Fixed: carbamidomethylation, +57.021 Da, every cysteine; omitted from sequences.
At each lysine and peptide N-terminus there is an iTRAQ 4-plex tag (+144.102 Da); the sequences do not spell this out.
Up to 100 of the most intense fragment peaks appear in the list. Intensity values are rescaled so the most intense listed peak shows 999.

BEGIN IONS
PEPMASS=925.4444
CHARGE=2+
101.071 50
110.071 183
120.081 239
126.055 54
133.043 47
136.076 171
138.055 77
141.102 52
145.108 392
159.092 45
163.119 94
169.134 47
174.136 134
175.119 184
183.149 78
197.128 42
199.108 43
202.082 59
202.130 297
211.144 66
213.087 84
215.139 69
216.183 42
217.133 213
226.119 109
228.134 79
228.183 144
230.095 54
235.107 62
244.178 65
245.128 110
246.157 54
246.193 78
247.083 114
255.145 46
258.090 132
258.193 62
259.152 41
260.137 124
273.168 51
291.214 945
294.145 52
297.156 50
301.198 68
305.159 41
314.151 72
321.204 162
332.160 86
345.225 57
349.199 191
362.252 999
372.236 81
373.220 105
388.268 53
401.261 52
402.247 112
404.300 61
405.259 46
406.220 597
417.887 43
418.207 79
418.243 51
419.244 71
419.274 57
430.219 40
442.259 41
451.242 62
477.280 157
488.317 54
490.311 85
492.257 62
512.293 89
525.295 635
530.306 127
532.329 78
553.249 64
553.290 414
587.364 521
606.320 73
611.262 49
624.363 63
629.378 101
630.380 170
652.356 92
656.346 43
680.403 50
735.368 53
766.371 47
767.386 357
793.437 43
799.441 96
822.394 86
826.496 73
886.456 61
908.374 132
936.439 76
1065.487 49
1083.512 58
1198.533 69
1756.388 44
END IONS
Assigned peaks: y1 +K (291.214); y2 +A (362.252); y3 +D (477.280); y4 +E (606.320); y5 +E (735.368); y6 +S (822.394); y7 +N (936.439); y8 +F (1083.512); y9 +D (1198.533); b1 +G (202.130); b2 +F (349.199); b3 +G (406.220); b4 +F (553.290); b5 +V (652.356); b6 +D (767.386); y2-NH3 (345.225); y8-H2O (1065.487); a1 (174.136); a2 (321.204); a4 (525.295); a5 (624.363); int NS (202.082); F immonium (120.081); intact tag (145.108)
Assignment: GFGFVDFNSEEDAK (confidence 0.99)
Modified residues: only the fixed ones; Calculated monoisotopic mass: 1848.8774 Da; Precursor mass error: -1.7 ppm; Matched intensity: 50%; Bonds covered: 13 of 13; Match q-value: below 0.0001; Protein: Nucleolin (Ncl, P09405); Location: 608-621; Species: Mus musculus; Precursor neutral mass: 1848.874 Da

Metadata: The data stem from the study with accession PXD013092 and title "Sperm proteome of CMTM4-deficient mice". Taxonomy: Mus musculus. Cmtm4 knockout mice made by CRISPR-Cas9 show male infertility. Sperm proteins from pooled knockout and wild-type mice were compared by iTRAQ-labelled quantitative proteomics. Sample details: material: sperm; itraq mix: Cmtm4 knockout and wild type. The sample was digested using trypsin. Mass spectrometer: Q Exactive.